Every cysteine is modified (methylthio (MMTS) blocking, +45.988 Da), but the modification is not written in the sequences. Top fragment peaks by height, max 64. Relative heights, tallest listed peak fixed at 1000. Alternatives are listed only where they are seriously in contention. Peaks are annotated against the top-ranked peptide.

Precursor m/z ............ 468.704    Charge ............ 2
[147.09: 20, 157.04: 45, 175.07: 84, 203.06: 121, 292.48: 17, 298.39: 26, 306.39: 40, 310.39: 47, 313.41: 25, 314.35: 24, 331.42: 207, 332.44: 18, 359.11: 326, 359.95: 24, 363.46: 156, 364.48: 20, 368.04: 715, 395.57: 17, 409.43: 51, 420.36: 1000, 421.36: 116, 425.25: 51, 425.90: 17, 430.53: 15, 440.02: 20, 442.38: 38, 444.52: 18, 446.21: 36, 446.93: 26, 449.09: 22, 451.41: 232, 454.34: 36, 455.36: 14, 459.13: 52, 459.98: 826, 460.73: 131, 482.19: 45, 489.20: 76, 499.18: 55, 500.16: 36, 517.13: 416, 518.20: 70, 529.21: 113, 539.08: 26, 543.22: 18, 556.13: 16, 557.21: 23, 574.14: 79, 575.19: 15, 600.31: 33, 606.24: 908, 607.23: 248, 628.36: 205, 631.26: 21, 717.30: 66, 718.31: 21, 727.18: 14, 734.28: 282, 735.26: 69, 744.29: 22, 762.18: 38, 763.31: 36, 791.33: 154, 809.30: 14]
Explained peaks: y1-H2O 157.04, y1 or a2 175.07, b2 203.06, y6²⁺ 368.04, y4 420.36, y4 isotope 421.36, y7²⁺ 425.25, parent-H2O²⁺ 459.98, a4 489.20, b4-H2O 499.18, b4 517.13, b4 isotope 518.20, b5-H2O 556.13, b5-NH3 557.21, b5 574.14, b5 isotope 575.19, y5 606.24, y5 isotope 607.23, b6 631.26, y6-NH3 717.30, y6-NH3 isotope 718.31, y6 734.28, y6 isotope 735.26, b7-H2O 744.29, b7 762.18
Leading candidate: SDQWGGMR (firm, 99%)
Formula: C38H57N13O13S | Share of listed intensity explained: 69% | Bonds covered: 7 of 7 | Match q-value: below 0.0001 | From protein: Cytochrome b-c1 complex subunit 8 (BEMITA_LOCUS290, A0A9N9ZW51) | Taxon: Bemisia tabaci | Measured neutral mass: 935.393 Da | Order not fixed by the main ion series: none

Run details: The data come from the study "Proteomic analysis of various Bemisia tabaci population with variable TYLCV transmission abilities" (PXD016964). Organism: Bemisia tabaci. Enzymatic digestion was performed using trypsin. What were the spectra measured on? LTQ Orbitrap Velos. MS2 resolution: low (0.5 m/z tolerance).